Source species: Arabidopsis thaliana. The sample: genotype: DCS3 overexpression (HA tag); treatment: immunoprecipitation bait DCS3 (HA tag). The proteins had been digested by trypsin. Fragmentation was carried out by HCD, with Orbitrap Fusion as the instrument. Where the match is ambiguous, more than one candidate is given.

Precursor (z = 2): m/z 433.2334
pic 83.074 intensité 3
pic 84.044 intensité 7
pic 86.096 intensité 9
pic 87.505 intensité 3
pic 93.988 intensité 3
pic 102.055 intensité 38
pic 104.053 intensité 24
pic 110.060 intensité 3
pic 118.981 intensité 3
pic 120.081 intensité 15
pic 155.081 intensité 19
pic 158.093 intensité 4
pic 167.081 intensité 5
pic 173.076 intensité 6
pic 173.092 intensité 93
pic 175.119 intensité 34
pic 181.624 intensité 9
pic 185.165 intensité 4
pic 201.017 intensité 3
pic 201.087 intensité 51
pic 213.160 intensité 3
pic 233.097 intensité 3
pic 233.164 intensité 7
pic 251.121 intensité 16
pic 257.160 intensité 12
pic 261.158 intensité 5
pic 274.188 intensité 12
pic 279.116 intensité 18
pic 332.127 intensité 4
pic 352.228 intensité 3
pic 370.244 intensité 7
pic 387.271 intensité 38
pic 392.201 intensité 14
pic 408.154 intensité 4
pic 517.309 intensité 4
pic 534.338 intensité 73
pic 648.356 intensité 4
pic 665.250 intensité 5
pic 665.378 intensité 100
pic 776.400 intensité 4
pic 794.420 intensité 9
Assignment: AEMFLVR (firm, 99%)
Mods: none
Mass error: -0.6 ppm
Matched intensity: 89%
Bonds covered: 6 of 6
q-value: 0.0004
Measured neutral mass: 864.452 Da
Residues whose order the peaks leave open: none
Fragment matches:
pic 83.074 intensité 3 "n/a"
pic 84.044 intensité 7 "E-H2O immonium"
pic 86.096 intensité 9 "L/I immonium"
pic 87.505 intensité 3 "n/a"
pic 93.988 intensité 3 "n/a"
pic 102.055 intensité 38 "E immonium"
pic 104.053 intensité 24 "M immonium"
pic 110.060 intensité 3 "n/a"
pic 118.981 intensité 3 "n/a"
pic 120.081 intensité 15 "F immonium"
pic 155.081 intensité 19 "n/a"
pic 158.093 intensité 4 "y1-NH3"
pic 167.081 intensité 5 "n/a"
pic 173.076 intensité 6 "n/a"
pic 173.092 intensité 93 "a2"
pic 175.119 intensité 34 "y1"
pic 181.624 intensité 9 "n/a"
pic 185.165 intensité 4 "internal-LV-CO"
pic 201.017 intensité 3 "n/a"
pic 201.087 intensité 51 "b2"
pic 213.160 intensité 3 "internal-LV"
pic 233.097 intensité 3 "n/a"
pic 233.164 intensité 7 "internal-FL-CO"
pic 251.121 intensité 16 "internal-MF-CO"
pic 257.160 intensité 12 "y2-NH3"
pic 261.158 intensité 5 "internal-FL"
pic 274.188 intensité 12 "y2"
pic 279.116 intensité 18 "internal-MF"
pic 332.127 intensité 4 "b3"
pic 352.228 intensité 3 "n/a"
pic 370.244 intensité 7 "y3-NH3"
pic 387.271 intensité 38 "y3"
pic 392.201 intensité 14 "internal-MFL"
pic 408.154 intensité 4 "n/a"
pic 517.309 intensité 4 "y4-NH3"
pic 534.338 intensité 73 "y4"
pic 648.356 intensité 4 "y5-NH3"
pic 665.250 intensité 5 "n/a"
pic 665.378 intensité 100 "y5"
pic 776.400 intensité 4 "n/a"
pic 794.420 intensité 9 "y6"